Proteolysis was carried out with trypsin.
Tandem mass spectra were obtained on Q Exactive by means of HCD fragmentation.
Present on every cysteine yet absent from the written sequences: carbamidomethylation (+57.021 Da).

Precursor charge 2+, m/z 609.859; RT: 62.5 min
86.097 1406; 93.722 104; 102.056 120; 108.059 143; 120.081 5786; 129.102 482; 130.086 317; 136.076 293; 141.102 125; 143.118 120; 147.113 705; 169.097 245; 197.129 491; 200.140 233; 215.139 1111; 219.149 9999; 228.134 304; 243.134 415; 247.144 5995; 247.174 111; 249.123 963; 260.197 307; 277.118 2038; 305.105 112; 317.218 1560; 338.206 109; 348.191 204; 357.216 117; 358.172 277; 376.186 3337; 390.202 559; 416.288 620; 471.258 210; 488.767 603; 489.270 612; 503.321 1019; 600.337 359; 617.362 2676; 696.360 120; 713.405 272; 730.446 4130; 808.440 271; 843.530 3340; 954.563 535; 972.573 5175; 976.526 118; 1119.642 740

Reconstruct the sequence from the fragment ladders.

With m/z 609.859 and charge 2+, the precursor has a neutral mass of 1217.703 Da.

Start at 19.018 (water plus a proton) and follow the y series from the C-terminus:
y1 147.113: +128.095 = K
y2 260.197: +113.084 = L/I
y3 317.218: +57.021 = G
y4 416.288: +99.070 = V
y5 503.321: +87.033 = S
y6 617.362: +114.041 = N
y7 730.446: +113.084 = L/I
y8 843.530: +113.084 = L/I
y9 972.573: +129.043 = E
y10 1119.642: +147.069 = F
Last y ion to MH+: 99.07 = V

Stepping through the b ions from the N-terminus, beginning from a proton (1.007):
b2 247.144: +246.137 = possibly F + V
b3 376.186: +129.042 = E
b4 489.270: +113.084 = L/I

The spectrum matches VFEILNSVGIK, whose calculated mass is 1217.702 Da. Caveat: nothing in these steps tells L from I.

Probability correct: 0.99
Peak identities: 219.149 a2, 247.144 b2, 120.081 imm F, 972.573 y9, 730.446 y7, 843.530 y8, 376.186 b3, 617.362 y6, 277.118 internal FE, 317.218 y3, 86.097 imm L/I, 215.139 internal EI-CO, 503.321 y5, 249.123 internal FE-CO, 1119.642 y10, 147.113 y1, 416.288 y4, 489.270 b4, 390.202 internal FEI, 954.563 y9-H2O, 129.102 y1-H2O, 243.134 internal EI, 600.337 y6-NH3, 130.086 y1-NH3, 260.197 y2, 228.134 internal LN, 358.172 b3-H2O, 200.140 internal LN-CO, 471.258 b4-H2O, 348.191 a3, 102.056 imm E, 357.216 y7-NH3++